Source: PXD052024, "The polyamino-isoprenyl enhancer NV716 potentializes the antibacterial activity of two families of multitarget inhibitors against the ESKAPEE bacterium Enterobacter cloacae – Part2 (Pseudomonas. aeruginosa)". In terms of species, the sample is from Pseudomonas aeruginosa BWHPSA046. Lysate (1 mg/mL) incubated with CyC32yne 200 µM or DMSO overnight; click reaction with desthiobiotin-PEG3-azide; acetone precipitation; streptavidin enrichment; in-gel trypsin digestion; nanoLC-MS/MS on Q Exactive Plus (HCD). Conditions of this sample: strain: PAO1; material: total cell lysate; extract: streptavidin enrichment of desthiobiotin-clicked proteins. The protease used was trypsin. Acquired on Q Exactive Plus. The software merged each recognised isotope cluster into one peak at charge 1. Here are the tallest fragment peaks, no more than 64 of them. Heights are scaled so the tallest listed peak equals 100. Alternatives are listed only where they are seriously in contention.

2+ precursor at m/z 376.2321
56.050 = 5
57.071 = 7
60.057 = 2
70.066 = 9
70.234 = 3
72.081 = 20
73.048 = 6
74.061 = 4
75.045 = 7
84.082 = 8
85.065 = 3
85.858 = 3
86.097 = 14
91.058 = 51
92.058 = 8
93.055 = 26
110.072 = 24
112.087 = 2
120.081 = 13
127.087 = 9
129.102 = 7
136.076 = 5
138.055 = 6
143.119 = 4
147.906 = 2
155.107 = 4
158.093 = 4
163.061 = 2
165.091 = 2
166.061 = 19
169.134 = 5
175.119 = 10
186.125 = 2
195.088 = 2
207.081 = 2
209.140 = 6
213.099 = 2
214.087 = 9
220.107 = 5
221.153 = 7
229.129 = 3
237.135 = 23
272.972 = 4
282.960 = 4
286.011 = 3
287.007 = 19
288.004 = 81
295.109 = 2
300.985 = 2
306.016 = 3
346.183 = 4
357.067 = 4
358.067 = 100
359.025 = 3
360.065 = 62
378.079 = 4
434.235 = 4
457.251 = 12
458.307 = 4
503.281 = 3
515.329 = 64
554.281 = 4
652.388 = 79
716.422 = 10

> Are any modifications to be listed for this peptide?
No.

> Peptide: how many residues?
The peptide is 7 residues long.

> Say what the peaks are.
y1 175.119 | y4 458.307 | y5 515.329 | y6 652.388 | b2 237.135 | y1-NH3 158.093 | y2-NH3 229.129 | a2 209.140 | imm. V 72.081 | imm. L/I 86.097 | imm. H 110.072 | imm. R-NH3 112.087

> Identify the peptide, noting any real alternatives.
#1 VHGLVAR (strong, 90%)

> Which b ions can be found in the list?
b2.

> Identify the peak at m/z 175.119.
Peak at m/z 175.119, assigned y1: the last residue (R), charge 1+.